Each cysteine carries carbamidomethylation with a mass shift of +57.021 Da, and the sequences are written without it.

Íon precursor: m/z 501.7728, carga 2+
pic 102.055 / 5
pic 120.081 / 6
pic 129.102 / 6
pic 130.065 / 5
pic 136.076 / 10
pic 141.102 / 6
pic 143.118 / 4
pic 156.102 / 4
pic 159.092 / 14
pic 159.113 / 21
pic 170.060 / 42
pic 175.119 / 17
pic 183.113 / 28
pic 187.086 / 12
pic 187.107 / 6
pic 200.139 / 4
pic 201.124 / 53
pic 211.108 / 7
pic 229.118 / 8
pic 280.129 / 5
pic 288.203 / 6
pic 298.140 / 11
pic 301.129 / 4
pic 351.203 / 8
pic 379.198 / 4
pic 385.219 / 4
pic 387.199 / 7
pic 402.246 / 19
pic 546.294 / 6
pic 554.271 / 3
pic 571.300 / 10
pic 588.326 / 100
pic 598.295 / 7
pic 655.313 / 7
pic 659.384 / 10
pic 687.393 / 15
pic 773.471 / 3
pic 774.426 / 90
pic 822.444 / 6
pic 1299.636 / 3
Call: EVSVWNIR, 0.99
Monoisotopic mass: 1001.5294 Da | Precursor mass error: +1.6 ppm | Explained intensity: 66% | Source protein: Translation initiation factor, putative (Tb05.26K5.1010, Q57ZT3) | Taxon: Trypanosoma brucei
Fragment annotation: y1 at 175.12; y2 at 288.20; y3 at 402.25; y4 at 588.33; y5 at 687.39; y6 at 774.43; b2 at 229.12; y3-NH3 at 385.22; y4-NH3 at 571.30; b2-H2O at 211.11; b3-H2O at 298.14; a1 at 102.06; a2 at 201.12; internal-VS-CO at 159.11; internal-VS at 187.11; internal-WN at 301.13; W immonium at 159.09

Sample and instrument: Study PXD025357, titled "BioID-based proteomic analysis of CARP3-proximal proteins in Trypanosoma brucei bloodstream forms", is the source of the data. The sample analysed here came from Trypanosoma brucei. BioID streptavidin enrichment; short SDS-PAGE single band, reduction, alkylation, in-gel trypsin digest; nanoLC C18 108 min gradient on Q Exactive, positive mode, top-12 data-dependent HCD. Conditions of this sample: material: cells; time: bloodstream form. Proteolysis: trypsin. Which instrument? Q Exactive. Note that fragments of known charge are reported as if singly charged.